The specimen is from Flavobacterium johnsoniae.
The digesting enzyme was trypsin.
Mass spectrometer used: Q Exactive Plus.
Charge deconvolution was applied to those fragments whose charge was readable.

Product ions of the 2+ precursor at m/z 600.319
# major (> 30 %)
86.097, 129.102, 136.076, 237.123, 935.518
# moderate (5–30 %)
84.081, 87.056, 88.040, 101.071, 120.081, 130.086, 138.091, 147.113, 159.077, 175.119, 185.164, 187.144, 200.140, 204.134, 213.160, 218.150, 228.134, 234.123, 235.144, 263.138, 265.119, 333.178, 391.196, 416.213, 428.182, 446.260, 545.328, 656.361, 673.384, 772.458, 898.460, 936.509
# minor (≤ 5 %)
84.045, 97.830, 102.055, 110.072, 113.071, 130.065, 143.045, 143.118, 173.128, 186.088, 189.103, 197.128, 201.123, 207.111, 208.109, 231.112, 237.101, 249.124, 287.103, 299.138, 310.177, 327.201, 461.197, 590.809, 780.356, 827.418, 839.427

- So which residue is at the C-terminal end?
  It is lysine (K).

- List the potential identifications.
  #1 TYYVQVIDAK | 0.99

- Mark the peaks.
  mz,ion
147.113,y1
218.150,y2
333.178,y3
446.260,y4
545.328,y5
673.384,y6
772.458,y7
935.518,y8
265.119,b2
428.182,b3
129.102,y1-H2O
130.086,y1-NH3
200.140,y2-H2O
201.123,y2-NH3
656.361,y6-NH3
237.123,a2
185.164,internal-VI-CO
213.160,internal-VI
228.134,internal-VQ
235.144,internal-YV-CO
263.138,internal-YV
327.201,internal-VQV
391.196,internal-YVQ
84.045,Q-NH3 immonium
84.081,K-NH3 immonium
86.097,L/I immonium
88.040,D immonium
101.071,Q immonium
136.076,Y immonium

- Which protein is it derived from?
  Chromosome partitioning protein ParA (BKM63_22040, A0A1J7CIU8), residues 217 to 226; the same sequence is also encoded elsewhere (other genes: 1).

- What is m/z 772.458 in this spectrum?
  The peak at m/z 772.458 is the ion y7, which here means the last 7 residues (VQVIDAK), charge 1+.

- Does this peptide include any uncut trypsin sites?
  None.